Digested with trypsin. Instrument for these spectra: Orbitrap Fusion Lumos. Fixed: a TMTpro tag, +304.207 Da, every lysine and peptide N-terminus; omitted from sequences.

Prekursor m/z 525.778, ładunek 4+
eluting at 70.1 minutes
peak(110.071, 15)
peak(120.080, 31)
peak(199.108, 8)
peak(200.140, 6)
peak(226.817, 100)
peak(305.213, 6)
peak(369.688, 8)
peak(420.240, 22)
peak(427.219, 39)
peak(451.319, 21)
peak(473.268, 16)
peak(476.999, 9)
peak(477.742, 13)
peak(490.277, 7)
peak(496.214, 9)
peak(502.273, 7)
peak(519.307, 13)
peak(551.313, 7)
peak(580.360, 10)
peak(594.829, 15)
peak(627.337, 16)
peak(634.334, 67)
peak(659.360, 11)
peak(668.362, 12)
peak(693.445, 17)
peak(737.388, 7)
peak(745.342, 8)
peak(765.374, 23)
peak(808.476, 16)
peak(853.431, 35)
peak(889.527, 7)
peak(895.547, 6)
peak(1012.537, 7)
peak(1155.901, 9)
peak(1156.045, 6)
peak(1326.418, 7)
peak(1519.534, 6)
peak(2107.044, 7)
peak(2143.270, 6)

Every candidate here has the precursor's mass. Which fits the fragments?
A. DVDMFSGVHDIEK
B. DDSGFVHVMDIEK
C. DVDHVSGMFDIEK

DVDMFSGVHDIEK, option A. Per candidate, the matched b and y ions number 12 for A, 5 for B and 7 for C.

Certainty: confident
Peak identities: Imm-H at 110.071, Imm-F at 120.080, whole tag at 305.213, b1 at 420.240, y1 at 451.319, y5^2 at 473.268, b2 at 519.307, y7^2 at 551.313, y2 at 580.360, y8^2 at 594.829, b3 at 634.334, y9-18^2 at 659.360, y9^2 at 668.362, y3 at 693.445, b4 at 765.374, y4 at 808.476